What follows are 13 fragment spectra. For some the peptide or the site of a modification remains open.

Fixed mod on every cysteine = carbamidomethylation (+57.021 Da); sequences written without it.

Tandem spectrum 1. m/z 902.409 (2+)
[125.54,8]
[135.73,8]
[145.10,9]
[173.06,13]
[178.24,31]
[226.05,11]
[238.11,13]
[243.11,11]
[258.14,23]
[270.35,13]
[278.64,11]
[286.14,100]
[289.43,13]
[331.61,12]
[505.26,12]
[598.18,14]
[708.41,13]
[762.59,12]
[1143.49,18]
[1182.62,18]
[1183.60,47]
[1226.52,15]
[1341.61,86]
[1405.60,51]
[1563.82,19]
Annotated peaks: b3+ = 286.14, y11+ = 1405.60, a3+ = 258.14, y9+ = 1143.49, b2+ = 173.06, y4+ = 505.26
Best candidate: DGLIDFNEFM[+15.9949]TETQK (confidence 90%)
PTMs: oxidation on M10 | Chemical formula: C78H118N18O29S | Calculated mass: 1802.8033 Da | Backbone bonds with an ion: 5 of 14

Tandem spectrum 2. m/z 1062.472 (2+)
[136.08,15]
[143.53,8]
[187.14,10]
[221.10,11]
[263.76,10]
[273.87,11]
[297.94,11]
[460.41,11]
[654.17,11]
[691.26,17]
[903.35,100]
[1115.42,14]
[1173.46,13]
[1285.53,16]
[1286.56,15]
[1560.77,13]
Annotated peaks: b7+ = 903.35, b5+ = 691.26, b11+ = 1285.53, immonium Y = 136.08, b9+ = 1115.42
Best candidate: NRMECPDPDGLGYEGLTLS (confidence 60%)

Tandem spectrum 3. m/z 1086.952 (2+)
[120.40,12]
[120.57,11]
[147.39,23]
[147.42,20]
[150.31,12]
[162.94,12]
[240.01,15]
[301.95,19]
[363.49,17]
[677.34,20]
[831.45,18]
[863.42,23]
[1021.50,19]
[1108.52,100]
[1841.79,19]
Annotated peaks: y10+ = 1108.52, y7+ = 863.42, y6+ = 677.34, y9+ = 1021.50
Best candidate: ESSTDEDDSVSSAWTGLACR (confidence 60%)

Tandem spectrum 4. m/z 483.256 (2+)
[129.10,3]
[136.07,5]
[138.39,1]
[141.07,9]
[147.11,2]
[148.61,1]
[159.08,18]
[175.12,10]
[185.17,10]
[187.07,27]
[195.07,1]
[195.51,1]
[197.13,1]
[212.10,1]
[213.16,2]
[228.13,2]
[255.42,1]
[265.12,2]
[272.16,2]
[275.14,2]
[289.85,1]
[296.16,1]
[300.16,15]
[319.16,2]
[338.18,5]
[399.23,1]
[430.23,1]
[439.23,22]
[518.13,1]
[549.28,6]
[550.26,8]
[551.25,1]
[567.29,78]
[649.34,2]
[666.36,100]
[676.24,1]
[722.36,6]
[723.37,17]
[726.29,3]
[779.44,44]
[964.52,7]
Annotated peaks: y5+ = 666.36, y4+ = 567.29, y6+ = 779.44, b2+ = 187.07, y3+ = 439.23, a2+ = 159.08, b3+ = 300.16, y1+ = 175.12, int(IV-CO) = 185.17, y4-NH3+ = 550.26, y4-H2O+ = 549.28, immonium Y = 136.07, y2+ = 338.18, int(VQ) = 228.13, a3+ = 272.16, y4-H2O++ = 275.14, int(IV) = 213.16, b4+ = 399.23
Best candidate: GEIVQTYR (confidence 99%)
PTMs: none | Chemical formula: C42H68N12O14 | Calculated mass: 964.4978 Da | Backbone bonds with an ion: 6 of 7 | Taxon: Trichoplusia ni

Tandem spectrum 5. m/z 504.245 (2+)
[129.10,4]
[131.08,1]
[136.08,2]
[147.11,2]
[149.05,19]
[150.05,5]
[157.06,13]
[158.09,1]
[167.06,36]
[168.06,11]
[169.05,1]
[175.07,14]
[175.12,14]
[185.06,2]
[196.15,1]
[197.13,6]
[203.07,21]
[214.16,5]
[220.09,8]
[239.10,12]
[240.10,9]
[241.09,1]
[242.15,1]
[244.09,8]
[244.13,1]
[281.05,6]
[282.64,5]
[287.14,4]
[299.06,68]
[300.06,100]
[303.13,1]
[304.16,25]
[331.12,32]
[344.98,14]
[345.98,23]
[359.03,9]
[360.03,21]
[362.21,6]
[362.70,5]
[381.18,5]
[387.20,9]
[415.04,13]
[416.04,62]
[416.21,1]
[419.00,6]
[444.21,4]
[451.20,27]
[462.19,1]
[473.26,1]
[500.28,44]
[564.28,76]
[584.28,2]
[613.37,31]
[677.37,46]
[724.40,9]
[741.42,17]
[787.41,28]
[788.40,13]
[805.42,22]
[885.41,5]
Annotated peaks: y4+ = 564.28, y5+ = 677.37, y4-CH4SO+ = 500.28, b3+ = 331.12, y5-CH4SO+ = 613.37, y6-H2O+ = 787.41, y3+ = 451.20, y2+ = 304.16, y6+ = 805.42, b2+ = 203.07, y6-CH4SO+ = 741.42, a2+ = 175.07, y1+ = 175.12, y6-NH3+ = 788.40, y3-CH4SO+ = 387.20, y4++ = 282.64, y2-NH3+ = 287.14, b4+ = 444.21, b2-H2O+ = 185.06, a4+ = 416.21, a3+ = 303.13, y1-NH3+ = 158.09
Best candidate: SDQILM[+15.9949]ER (confidence 99%)
PTMs: oxidation on M6 | Chemical formula: C40H70N12O16S | Calculated mass: 1006.4753 Da | Backbone bonds with an ion: 6 of 7 | Taxon: Trichoplusia ni

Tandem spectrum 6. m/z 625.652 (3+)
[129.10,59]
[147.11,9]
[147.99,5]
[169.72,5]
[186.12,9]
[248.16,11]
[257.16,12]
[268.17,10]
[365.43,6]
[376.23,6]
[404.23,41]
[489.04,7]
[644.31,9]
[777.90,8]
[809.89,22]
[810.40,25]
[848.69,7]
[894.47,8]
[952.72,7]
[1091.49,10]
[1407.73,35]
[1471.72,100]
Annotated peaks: y13+ = 1471.72, y1-H2O+ = 129.10, b4+ = 404.23, y13-CH4SO+ = 1407.73, y14++ M+1 = 810.40, y14++ = 809.89, b3+ = 257.16, y9+ = 1091.49, int(PGL) = 268.17, int(GK) = 186.12, y1+ = 147.11
Best candidate: AGKFPGLLSHQESM[+15.9949]TQK (confidence 90%)
PTMs: oxidation on M14 | Chemical formula: C81H131N23O26S | Calculated mass: 1873.9356 Da | Backbone bonds with an ion: 4 of 16

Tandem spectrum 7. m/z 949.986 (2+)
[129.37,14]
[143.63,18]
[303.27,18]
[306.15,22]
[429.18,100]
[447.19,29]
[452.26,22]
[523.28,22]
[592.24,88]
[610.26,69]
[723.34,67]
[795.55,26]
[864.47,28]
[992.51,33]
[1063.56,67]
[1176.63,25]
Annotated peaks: b4-H2O+ = 429.18, b5-H2O+ = 592.24, b5+ = 610.26, b6+ = 723.34, y13+ = 1063.56, y12+ = 992.51, b4+ = 447.19, y10+ = 864.47, y14+ = 1176.63, y5+ = 523.28, y4+ = 452.26
Best candidate: [-17.0265]-QSFTYLIAGAGGVAGAYAAK (confidence 90%)
PTMs: cyclisation to pyroglutamate on the N-terminus | Chemical formula: C88H131N21O26 | Calculated mass: 1897.9574 Da | Backbone bonds with an ion: 8 of 19

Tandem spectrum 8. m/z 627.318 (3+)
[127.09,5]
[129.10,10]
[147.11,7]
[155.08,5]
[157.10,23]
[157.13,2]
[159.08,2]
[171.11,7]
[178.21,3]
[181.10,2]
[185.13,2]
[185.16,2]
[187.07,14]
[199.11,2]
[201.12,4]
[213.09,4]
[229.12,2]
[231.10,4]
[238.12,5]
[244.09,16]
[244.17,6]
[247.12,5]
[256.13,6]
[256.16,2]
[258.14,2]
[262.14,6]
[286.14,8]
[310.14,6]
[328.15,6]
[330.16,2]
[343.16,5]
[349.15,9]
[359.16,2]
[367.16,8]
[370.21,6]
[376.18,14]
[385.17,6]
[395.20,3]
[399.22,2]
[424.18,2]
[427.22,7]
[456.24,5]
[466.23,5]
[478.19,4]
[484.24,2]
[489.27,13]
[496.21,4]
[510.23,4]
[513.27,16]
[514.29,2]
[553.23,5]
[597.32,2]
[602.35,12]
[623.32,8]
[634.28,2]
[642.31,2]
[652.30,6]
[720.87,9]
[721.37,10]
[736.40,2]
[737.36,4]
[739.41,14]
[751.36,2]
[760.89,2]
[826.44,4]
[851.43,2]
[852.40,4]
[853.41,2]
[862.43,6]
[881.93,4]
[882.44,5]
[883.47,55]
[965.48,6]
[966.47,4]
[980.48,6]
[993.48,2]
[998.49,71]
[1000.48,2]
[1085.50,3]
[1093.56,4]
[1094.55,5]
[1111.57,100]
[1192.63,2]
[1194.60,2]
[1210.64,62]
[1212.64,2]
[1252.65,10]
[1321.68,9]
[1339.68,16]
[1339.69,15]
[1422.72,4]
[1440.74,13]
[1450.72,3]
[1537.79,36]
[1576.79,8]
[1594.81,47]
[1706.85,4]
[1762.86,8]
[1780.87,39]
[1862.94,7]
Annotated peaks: y10+ = 1111.57, y9+ = 998.49, y11+ = 1210.64, y8+ = 883.47, y15+ = 1594.81, y17+ = 1780.87, y14+ = 1537.79, b2+ = 157.10, y12+ = 1339.68, int(GEG) = 244.09, int(GE) = 187.07, y6+ = 739.41, y3+ = 376.18, y4+ = 489.27, y13+ = 1440.74, y5+ = 602.35, a2+ = 129.10, y12-H2O+ = 1321.68, y13++ = 720.87, b3+ = 286.14, y15-H2O+ = 1576.79, y17-H2O+ = 1762.86, y1+ = 147.11, int(PTEV) = 427.22, int(PT-CO) = 171.11, int(EGPT) = 385.17, y9-H2O+ = 980.48, int(PTE) = 328.15, b7-H2O+ = 652.30, y16++ = 862.43, int(PTE-H2O) = 310.14, int(GPT) = 256.13, y2+ = 262.14, y6++ = 370.21, b4+ = 343.16, y17-H2O++ M+1 = 882.44, int(GPT-H2O) = 238.12, int(LLND) = 456.24, int(GP-CO) = 127.09, int(GP) = 155.08, y10-NH3+ = 1094.55, y17-H2O++ = 881.93, int(TE) = 231.10, y13-H2O+ = 1422.72, y10-H2O+ = 1093.56, y7+ = 826.44, int(TE-H2O) = 213.09, int(EV-CO) = 201.12, int(GSHL) = 395.20, y3-NH3+ = 359.16, y14-NH3++ = 760.89, int(TEV) = 330.16, y11-H2O+ = 1192.63, int(PT) = 199.11, int(EV) = 229.12, b8-H2O+ = 751.36, a3+ = 258.14, int(GE-CO) = 159.08, int(PT-H2O) = 181.10
Best candidate: VGEGPTEVLDGSHLLNDK (confidence 99%)
PTMs: none | Chemical formula: C80H130N22O30 | Calculated mass: 1878.9323 Da | Backbone bonds with an ion: 17 of 17 | Taxon: Trichoplusia ni

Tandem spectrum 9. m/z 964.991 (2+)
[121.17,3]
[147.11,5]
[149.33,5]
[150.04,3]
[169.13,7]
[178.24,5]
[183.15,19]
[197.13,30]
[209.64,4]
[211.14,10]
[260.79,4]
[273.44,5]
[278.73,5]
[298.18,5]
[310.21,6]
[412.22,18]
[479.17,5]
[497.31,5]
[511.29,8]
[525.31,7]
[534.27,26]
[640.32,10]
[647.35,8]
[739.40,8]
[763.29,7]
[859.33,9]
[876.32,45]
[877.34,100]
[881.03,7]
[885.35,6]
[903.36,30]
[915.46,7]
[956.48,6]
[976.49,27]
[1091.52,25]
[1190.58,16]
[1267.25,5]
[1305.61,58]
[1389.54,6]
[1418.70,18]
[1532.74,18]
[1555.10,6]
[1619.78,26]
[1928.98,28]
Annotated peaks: y11+ = 1305.61, b2+ = 197.13, precursor+ = 1928.98, y8+ = 976.49, y14+ = 1619.78, y4+ = 534.27, y9+ = 1091.52, int(PL-CO) = 183.15, y12+ = 1418.70, y13+ = 1532.74, int(PLSN) = 412.22, y10+ = 1190.58, int(PL) = 211.14, b5+ = 511.29, b7+ = 739.40, y5+ = 647.35, y16++ = 915.46, a2+ = 169.13, b3+ = 310.21, precursor-NH3++ = 956.48, y1+ = 147.11, int(PLS) = 298.18
Best candidate: VPLSNIDVDTNNLCNLK (confidence 99%)
PTMs: only the fixed ones | Chemical formula: C81H137N23O29S | Calculated mass: 1927.9673 Da | Backbone bonds with an ion: 12 of 16 | Taxon: Trichoplusia ni

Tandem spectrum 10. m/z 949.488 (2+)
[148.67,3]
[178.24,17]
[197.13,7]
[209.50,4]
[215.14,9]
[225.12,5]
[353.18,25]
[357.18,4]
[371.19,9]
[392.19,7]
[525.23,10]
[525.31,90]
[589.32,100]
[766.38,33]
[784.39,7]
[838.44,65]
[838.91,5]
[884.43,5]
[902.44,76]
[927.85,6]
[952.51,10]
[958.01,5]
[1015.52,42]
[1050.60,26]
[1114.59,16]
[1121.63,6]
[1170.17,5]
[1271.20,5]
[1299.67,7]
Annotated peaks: y5+ = 589.32, y5-CH4SO+ = 525.31, y8+ = 902.44, y8-CH4SO+ = 838.44, y9+ = 1015.52, b7-H2O+ = 766.38, y10-CH4SO+ = 1050.60, b3-H2O+ = 353.18, y10+ = 1114.59, a2+ = 215.14, b3+ = 371.19, b7+ = 784.39, y12+ = 1299.67, y11-CH4SO+ = 1121.63, y8-H2O+ = 884.43, b2-H2O+ = 225.12, int(QLD) = 357.18
Best candidate: EIQLDNAVLPTDPGM[+15.9949]IR (confidence 90%)
PTMs: oxidation on M15 | Chemical formula: C81H136N22O28S | Calculated mass: 1896.9615 Da | Backbone bonds with an ion: 6 of 16

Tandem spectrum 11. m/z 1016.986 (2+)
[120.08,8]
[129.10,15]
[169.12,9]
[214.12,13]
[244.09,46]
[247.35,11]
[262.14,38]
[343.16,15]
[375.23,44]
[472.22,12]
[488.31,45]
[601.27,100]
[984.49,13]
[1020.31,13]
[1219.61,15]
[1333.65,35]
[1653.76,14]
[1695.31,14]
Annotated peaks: b5+ = 601.27, int(NE) = 244.09, y4+ = 488.31, y3+ = 375.23, y2+ = 262.14, y12+ = 1333.65, int(VNE) = 343.16, y1-H2O+ = 129.10, y11+ = 1219.61, int(VN) = 214.12, b4+ = 472.22, immonium F = 120.08
Best candidate: [-17.0265]-QFVNEVNSGQECGIILDK (confidence 90%)
PTMs: cyclisation to pyroglutamate on the N-terminus | Chemical formula: C87H137N23O31S | Calculated mass: 2031.9572 Da | Backbone bonds with an ion: 7 of 17 | Taxon: Trichoplusia ni

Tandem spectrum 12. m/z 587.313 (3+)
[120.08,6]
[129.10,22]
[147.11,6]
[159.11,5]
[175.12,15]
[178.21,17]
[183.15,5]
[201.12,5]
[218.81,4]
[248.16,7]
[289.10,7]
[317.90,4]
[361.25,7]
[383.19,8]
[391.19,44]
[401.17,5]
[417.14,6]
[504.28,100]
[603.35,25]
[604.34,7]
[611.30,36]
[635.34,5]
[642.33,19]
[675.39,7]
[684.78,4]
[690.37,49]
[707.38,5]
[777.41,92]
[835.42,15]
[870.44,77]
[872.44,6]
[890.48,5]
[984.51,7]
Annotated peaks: y4+ = 504.28, y7+ = 777.41, b8+ = 870.44, y6+ = 690.37, y3+ = 391.19, int(PIGDID) = 611.30, y5+ = 603.35, b6+ = 642.33, y1+ = 175.12, int(PIGD) = 383.19, y8+ = 890.48, int(GDID) = 401.17, int(LS) = 201.12
Best candidate: KMPIGDIDLSSVISER (confidence 99%)
PTMs: none | Chemical formula: C75H130N20O26S | Calculated mass: 1758.9186 Da | Backbone bonds with an ion: 8 of 15

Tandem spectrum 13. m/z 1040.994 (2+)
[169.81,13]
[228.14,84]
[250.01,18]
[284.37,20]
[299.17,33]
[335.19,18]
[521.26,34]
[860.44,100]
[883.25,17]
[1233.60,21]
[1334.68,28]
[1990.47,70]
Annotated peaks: y8+ = 860.44, b2+ = 228.14, y5+ = 521.26, b3+ = 299.17, y12+ = 1233.60, y3+ = 335.19
Best candidate: VQAWDFTTGNTPEIADSTK (confidence 90%)
PTMs: none | Chemical formula: C91H137N23O33 | Calculated mass: 2079.9749 Da | Backbone bonds with an ion: 6 of 18 | Taxon: Trichoplusia ni

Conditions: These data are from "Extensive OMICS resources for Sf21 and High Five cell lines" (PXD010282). The study's record names Spodoptera frugiperda and Trichoplusia ni. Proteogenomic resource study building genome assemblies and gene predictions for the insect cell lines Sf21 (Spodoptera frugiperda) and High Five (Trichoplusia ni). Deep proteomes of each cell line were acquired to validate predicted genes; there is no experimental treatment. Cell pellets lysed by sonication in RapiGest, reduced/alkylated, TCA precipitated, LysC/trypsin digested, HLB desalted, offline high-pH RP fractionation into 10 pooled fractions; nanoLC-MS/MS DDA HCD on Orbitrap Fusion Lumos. Cleavage enzyme: trypsin. These are deconvoluted peaks, so an ion of higher charge, the precursor included, can appear at its 1+ m/z.